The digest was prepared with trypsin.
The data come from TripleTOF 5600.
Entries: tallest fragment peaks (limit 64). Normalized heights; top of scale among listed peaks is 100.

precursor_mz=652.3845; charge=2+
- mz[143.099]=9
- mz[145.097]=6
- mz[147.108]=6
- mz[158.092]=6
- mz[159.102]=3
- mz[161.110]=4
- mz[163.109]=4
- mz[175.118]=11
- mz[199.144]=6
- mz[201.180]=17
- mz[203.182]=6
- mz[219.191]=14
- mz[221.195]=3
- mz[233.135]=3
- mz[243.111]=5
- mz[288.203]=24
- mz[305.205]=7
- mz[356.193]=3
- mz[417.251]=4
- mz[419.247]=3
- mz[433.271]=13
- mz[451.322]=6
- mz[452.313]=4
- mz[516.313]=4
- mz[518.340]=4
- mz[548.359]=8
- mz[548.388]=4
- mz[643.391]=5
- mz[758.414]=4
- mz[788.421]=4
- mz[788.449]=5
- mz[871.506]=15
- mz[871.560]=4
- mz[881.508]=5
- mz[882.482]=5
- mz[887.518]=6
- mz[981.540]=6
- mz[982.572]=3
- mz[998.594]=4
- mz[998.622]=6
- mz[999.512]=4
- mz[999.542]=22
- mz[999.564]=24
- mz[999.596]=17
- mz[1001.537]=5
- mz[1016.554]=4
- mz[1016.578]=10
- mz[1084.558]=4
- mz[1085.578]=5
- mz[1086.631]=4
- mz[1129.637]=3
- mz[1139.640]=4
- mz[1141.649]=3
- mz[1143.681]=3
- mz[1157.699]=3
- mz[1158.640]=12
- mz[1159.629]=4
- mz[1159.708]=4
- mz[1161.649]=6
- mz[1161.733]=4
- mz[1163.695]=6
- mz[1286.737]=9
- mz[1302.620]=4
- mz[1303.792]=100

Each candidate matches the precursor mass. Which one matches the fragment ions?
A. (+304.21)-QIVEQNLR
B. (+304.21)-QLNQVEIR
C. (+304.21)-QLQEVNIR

B ((+304.21)-QLNQVEIR).

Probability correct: 99%
Assignments:
mz,ion
175.118,y1
288.203,y2
417.251,y3
516.313,y4
758.414,y6
871.506,y7
433.271,b1
788.449,b4
887.518,b5
1016.578,b6
1129.637,b7
158.092,y1-NH3
999.542,b6-NH3
643.391,precursor-H2O(2+)
356.193,int LNQ